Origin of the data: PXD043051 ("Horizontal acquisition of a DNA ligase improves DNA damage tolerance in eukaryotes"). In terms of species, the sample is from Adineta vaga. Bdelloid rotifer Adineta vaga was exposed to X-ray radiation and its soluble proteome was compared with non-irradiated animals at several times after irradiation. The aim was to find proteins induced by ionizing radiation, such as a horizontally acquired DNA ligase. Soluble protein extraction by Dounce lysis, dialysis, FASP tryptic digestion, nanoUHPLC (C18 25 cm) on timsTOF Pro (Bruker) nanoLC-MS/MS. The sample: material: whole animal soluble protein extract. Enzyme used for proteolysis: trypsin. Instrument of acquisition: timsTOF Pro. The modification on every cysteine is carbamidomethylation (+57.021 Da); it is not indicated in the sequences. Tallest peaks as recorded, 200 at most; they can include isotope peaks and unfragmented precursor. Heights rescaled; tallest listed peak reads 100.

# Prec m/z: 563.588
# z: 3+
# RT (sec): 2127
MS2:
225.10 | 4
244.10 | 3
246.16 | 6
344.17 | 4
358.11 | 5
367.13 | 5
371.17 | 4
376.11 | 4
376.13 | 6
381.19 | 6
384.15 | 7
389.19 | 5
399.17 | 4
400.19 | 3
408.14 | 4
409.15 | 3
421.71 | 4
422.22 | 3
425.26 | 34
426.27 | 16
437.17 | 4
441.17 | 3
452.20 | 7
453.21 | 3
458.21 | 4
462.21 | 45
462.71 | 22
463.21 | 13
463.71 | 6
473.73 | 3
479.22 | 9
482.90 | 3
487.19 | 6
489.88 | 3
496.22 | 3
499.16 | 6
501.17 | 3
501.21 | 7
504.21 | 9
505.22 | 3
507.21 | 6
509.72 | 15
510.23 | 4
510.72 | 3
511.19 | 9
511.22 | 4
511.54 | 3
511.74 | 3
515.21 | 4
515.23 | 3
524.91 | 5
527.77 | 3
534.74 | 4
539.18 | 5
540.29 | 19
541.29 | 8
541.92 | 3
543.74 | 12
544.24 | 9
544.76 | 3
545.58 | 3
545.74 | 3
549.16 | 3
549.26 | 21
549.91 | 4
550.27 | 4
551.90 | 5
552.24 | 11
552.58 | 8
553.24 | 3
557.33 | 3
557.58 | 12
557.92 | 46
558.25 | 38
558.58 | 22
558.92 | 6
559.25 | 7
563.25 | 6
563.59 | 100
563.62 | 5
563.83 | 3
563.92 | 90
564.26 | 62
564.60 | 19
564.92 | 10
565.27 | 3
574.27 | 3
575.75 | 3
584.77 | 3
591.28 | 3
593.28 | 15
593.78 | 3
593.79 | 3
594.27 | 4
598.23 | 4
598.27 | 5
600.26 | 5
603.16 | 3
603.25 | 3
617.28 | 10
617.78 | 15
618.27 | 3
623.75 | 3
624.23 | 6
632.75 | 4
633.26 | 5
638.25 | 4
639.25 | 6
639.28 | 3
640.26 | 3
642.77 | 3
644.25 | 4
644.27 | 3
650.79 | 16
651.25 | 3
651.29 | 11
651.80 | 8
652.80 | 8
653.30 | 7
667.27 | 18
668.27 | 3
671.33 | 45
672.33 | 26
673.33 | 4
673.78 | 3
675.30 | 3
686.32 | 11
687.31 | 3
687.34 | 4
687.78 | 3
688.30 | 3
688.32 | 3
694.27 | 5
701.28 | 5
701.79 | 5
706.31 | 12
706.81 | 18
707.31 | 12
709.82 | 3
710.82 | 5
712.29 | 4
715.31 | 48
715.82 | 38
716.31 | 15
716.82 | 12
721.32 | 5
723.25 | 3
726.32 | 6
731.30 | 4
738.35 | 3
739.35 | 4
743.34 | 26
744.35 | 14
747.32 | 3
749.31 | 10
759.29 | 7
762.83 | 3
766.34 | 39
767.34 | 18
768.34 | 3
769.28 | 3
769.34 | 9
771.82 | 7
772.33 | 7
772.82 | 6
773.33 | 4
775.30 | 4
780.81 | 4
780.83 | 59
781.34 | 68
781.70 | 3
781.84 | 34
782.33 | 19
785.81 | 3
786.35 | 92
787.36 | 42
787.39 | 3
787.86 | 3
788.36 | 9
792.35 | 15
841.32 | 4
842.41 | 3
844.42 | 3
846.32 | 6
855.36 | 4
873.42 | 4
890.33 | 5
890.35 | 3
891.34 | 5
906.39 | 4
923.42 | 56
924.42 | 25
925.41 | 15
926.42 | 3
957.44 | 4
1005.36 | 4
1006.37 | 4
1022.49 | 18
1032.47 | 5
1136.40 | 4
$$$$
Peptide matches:
#1 KMEDYVHDMDHIR (secure, 99%)
PTMs: none | Calculated mass: 1687.7447 Da | Explained intensity: 68% | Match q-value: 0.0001 | Neutral mass: 1687.742 Da
Fragment ions: y3 = 425.26 | y4 = 540.29 | y5 = 671.33 | y6 = 786.35 | y7 = 923.42 | y7(2+) = 462.21 | y8 = 1022.49 | y8(2+) = 511.74 | y9(2+) = 593.28 | y10(2+) = 650.79 | y11(2+) = 715.31 | y12(2+) = 780.83 | b3 = 389.19 | b4 = 504.21 | b5 = 667.27 | b6 = 766.34 | b7(2+) = 452.20 | b8(2+) = 509.72 | b10(2+) = 632.75 | b11(2+) = 701.28 | y6-17 = 769.34 | y7-17 = 906.39 | y9-17(2+) = 584.77 | y11-18(2+) = 706.31 | y11-17(2+) = 706.81 | y12-18(2+) = 771.82 | b3-18 = 371.17 | b4-17 = 487.19 | b4-17(2+) = 244.10 | b6-17 = 749.31 | b8-17(2+) = 501.21 | b10-18(2+) = 623.75 | b10-17(2+) = 624.23 | a5 = 639.28 | a6 = 738.35 | prec-17(3+) = 557.92 | prec(3+) = 563.59 | internal-EDY = 408.14 | internal-HDMD = 499.16 | internal-EDYV = 507.21 | y3 M+1 = 426.27 | y7(2+) M+1 = 462.71 | y7(2+) M+2 = 463.21 | y7(2+) M+3 = 463.71 | y4 M+1 = 541.29 | prec-17(3+) M+1 = 558.25 | prec(3+) M+1 = 563.92 | prec(3+) M+2 = 564.26 | prec(3+) M+3 = 564.60 | y9(2+) M+1 = 593.78 | b10(2+) M+1 = 633.26 | b5 M+1 = 668.27 | y5 M+1 = 672.33 | y5 M+2 = 673.33 | b11(2+) M+1 = 701.79 | y11-17(2+) M+1 = 707.31 | y11(2+) M+1 = 715.82 | y11(2+) M+2 = 716.31 | y11(2+) M+3 = 716.82 | b6 M+1 = 767.34 | y12-18(2+) M+1 = 772.33 | y12(2+) M+1 = 781.34 | y12(2+) M+2 = 781.84 | y12(2+) M+3 = 782.33 | y6 M+1 = 787.36 | y6 M+2 = 788.36 | y7 M+1 = 924.42 | y7 M+2 = 925.41 | y7 M+3 = 926.42